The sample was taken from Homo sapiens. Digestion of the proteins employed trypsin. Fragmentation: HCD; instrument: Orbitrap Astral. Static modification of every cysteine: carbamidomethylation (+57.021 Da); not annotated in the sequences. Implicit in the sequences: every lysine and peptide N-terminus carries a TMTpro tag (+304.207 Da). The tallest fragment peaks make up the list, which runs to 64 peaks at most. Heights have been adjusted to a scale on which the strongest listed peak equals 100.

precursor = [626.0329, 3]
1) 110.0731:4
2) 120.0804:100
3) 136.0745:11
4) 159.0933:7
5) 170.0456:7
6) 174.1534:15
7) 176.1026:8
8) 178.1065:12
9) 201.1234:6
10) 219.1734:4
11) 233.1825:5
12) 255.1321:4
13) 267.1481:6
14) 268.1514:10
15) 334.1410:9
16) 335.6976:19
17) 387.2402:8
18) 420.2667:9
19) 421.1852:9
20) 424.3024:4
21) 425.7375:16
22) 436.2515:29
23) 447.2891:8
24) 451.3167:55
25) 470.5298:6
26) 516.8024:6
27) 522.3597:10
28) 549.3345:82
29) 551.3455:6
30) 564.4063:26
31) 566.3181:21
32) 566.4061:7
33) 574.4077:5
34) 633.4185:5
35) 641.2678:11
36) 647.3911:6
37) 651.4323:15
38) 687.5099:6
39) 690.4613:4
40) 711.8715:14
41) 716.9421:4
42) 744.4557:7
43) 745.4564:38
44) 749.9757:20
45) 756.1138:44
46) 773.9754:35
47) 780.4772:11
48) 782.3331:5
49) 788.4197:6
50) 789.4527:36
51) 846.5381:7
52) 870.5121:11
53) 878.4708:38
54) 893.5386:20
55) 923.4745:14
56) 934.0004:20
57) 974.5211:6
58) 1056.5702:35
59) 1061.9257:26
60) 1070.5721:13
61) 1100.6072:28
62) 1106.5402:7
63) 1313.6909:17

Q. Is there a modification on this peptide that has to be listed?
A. No, none to report.

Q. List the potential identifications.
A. MLPVFFGESIK
Estimated confidence: 0.99
Next best: nothing close

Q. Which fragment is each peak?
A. immonium F at 120.0804; b1+ at 436.2515; y1+ at 451.3167; b2+ at 549.3345; y2+ at 564.4063; y7++ at 566.3181; y3-H2O+ at 633.4185; y3+ at 651.4323; b4+ at 745.4564; y4+ at 780.4772

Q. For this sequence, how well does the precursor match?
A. The calculated value is m/z 626.0348, and the resulting error is -3.0 ppm.

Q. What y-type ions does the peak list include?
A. y1, y2, y3, y4 and y7.

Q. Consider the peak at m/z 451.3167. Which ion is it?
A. At m/z 451.3167: y1+, corresponding to the last residue (K), charge 1+.

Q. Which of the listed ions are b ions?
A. b1, b2 and b4.